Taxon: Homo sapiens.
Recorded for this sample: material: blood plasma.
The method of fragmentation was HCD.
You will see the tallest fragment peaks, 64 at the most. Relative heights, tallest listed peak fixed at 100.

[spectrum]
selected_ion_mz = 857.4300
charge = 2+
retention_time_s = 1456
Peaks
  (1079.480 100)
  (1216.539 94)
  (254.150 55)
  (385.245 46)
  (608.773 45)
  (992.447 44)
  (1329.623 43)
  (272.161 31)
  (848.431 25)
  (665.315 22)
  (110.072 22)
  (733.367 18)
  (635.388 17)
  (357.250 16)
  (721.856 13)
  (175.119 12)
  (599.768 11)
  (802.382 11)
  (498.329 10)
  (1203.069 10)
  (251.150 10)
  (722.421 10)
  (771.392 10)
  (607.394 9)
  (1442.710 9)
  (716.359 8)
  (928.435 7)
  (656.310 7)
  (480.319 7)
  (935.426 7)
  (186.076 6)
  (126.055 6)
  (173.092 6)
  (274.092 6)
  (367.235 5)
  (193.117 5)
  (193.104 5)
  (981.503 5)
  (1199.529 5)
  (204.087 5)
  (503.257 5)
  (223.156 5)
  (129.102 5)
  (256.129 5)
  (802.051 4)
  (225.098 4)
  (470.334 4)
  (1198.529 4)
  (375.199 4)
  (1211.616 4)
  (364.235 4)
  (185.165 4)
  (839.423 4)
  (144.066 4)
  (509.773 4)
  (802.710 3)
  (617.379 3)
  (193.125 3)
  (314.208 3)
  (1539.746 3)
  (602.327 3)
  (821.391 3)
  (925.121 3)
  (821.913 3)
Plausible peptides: {"ATVILHSGSDMVQAER": "high"}
PTMs: none
Elemental formula: C71H120N22O25S
Calculated mass: 1712.8516 Da
Precursor mass error: -3.6 ppm
Intensity explained: 87%
Bonds covered: 13 of 15
Source protein: Complement C3 (C3, P01024)
Taxon: Homo sapiens
Precursor neutral mass: 1712.845 Da
Residues whose order the peaks leave open: S9-D10, A14-E15
Peak assignments: 110.072 is immonium H | 173.092 is b2 | 175.119 is y1 | 223.156 is internal LH-28 | 225.098 is internal HS | 251.150 is internal LH | 254.150 is b3-18 | 272.161 is b3 | 314.208 is internal TVI | 357.250 is a4 | 364.235 is internal ILH | 367.235 is b4-18 | 375.199 is y3 | 385.245 is b4 | 470.334 is a5 | 480.319 is b5-18 | 498.329 is b5 | 503.257 is y4 | 599.768 is y11-18^2 | 602.327 is y5 | 607.394 is a6 | 608.773 is y11^2 | 617.379 is b6-18 | 635.388 is b6 | 656.310 is y12-18^2 | 665.315 is y12^2 | 721.856 is y13^2 | 722.421 is b7 | 733.367 is y6 | 771.392 is y14^2 | 821.913 is y15^2 | 848.431 is p-18^2 | 935.426 is y8 | 981.503 is b10 | 992.447 is y9 | 1079.480 is y10 | 1198.529 is y11-18 | 1199.529 is y11-18 13C | 1211.616 is b12 | 1216.539 is y11 | 1329.623 is y12 | 1442.710 is y13 | 1539.746 is b15